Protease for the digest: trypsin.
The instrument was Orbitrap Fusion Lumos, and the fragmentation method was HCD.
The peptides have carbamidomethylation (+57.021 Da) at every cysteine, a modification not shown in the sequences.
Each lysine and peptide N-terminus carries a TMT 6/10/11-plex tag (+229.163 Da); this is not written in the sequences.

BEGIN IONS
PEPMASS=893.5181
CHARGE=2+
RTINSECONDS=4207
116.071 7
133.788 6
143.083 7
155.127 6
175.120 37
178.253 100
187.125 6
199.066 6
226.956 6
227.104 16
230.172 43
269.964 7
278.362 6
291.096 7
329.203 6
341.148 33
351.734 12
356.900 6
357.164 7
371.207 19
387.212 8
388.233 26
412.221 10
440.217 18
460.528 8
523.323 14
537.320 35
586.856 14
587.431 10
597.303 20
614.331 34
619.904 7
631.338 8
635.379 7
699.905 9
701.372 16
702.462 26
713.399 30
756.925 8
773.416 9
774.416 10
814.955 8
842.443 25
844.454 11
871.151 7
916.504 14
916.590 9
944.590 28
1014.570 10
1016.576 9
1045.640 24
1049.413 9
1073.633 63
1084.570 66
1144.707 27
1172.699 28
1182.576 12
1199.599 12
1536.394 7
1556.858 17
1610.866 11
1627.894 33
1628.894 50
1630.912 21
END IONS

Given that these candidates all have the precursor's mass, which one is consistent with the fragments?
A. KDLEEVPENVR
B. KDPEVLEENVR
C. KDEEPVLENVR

KDLEEVPENVR, listed as A.

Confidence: firm
Explained peaks: 175.120 [y1], 227.104 [internal PE], 230.172 [whole tag], 341.148 [internal PEN], 371.207 [y3-NH3], 388.233 [y3], 440.217 [internal VPEN], 537.320 [b5++], 586.856 [b6++], 587.431 [b1], 597.303 [y5-NH3], 614.331 [y5], 635.379 [b7++], 699.905 [b8++], 702.462 [b2], 713.399 [y6], 756.925 [b9++], 842.443 [y7], 916.590 [a4], 944.590 [b4], 1045.640 [a5], 1073.633 [b5], 1084.570 [y9], 1144.707 [a6], 1172.699 [b6], 1182.576 [y10-NH3], 1199.599 [y10]